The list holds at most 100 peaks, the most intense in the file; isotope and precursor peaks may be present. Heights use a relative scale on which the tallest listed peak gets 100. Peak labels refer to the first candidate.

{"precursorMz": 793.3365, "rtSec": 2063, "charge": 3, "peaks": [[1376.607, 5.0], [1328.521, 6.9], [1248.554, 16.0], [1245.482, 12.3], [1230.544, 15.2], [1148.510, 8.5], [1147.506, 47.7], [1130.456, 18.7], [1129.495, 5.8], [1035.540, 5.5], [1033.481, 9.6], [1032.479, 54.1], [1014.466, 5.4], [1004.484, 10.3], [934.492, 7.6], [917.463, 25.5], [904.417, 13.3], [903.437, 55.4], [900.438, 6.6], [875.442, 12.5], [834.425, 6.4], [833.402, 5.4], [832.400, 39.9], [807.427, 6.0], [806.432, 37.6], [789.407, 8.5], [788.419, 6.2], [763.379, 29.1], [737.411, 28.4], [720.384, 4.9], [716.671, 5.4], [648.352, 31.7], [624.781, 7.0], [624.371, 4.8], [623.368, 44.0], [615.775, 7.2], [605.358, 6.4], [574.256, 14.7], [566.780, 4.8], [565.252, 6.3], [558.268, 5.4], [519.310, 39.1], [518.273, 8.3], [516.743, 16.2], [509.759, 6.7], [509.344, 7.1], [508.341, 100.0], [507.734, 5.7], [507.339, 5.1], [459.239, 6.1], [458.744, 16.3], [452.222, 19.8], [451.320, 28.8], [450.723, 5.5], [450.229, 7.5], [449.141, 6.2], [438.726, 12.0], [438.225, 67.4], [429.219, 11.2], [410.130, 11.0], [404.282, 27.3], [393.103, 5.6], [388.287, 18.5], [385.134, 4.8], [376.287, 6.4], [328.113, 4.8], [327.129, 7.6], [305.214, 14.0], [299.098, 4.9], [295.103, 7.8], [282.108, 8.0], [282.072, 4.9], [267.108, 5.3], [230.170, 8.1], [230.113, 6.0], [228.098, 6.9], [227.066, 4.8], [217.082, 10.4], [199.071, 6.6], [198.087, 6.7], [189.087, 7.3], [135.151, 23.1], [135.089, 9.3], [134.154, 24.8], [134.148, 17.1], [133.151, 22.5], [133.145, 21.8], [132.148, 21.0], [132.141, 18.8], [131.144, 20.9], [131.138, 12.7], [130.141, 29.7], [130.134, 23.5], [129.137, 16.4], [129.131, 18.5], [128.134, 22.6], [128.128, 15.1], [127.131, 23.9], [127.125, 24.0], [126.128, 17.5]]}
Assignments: y1 +K[+304.2071] (451.320), y2 +G (508.341), y3 +D (623.368), y4 +N (737.411), y5 +S[+79.9663] (904.417), y6++ +Q (516.743), y8++ +DT (624.781), b1 +[+304.2071]-V (404.282), b2 +D (519.310), b3 +E (648.352), b4 +D (763.379), b7 +S[+79.9663]AE (1130.456), b8 +D (1245.482), y3-H2O (605.358), y4-NH3 (720.384), y5-H3PO4 (806.432), y6-H3PO4 (934.492), y6-H2O (1014.466), y6-H2O++ (507.734), y7-H3PO4 (1035.540), y7-H3PO4++ (518.273), y8-H2O++ (615.775), b5-H3PO4 (832.400), b6-H3PO4 (903.437), b8-H3PO4 (1147.506), b9-H2O (1328.521), b10-H3PO4 (1376.607), a1 (376.287), int DT-CO (189.087), int DT-H2O (199.071), int DT (217.082), int TQ (230.113), cleaved tag (305.214), reporter (126.128), reporter (127.125), reporter (127.131), reporter (128.128), reporter (128.134), reporter (129.131), reporter (129.137), reporter (130.134), reporter (130.141), reporter (131.138), reporter (131.144), reporter (132.141), reporter (132.148), reporter (133.145), reporter (133.151), reporter (134.148), reporter (134.154), reporter (135.151), y2 M+1 (509.344), y3 M+1 (624.371), b5-H3PO4 M+1 (833.402), b8-H3PO4 M+1 (1148.510)
Leading candidate: [+304.2071]-VDEDS[+79.9663]AEDTQS[+79.9663]NDGK[+304.2071] (prob. 99%)
Modified residues: a TMTpro tag on the N-terminus, phosphorylation on S5, phosphorylation on S11 and a TMTpro tag on K15
Molecular formula: C77[13C]14H148N20[15N]4O45P2
Theoretical neutral mass: 2376.9857 Da
Mass error: +0.8 ppm
Matched intensity: 68%
Bonds covered: 12 of 14
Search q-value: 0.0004
Protein: STE20-like serine/threonine-protein kinase (SLK, Q9H2G2)
Residues: 561-575
Organism: Homo sapiens
Order not shown by the fragments: S5-E7

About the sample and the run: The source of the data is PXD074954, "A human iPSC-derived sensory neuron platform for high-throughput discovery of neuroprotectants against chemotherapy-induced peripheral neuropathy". Sample from Homo sapiens. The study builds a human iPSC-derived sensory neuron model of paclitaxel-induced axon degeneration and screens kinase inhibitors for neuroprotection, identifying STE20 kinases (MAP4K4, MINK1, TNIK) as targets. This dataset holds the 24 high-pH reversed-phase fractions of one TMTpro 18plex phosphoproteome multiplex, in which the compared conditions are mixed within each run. Protease used: trypsin. The mass spectrometer used was Orbitrap Ascend, with HCD as the fragmentation method.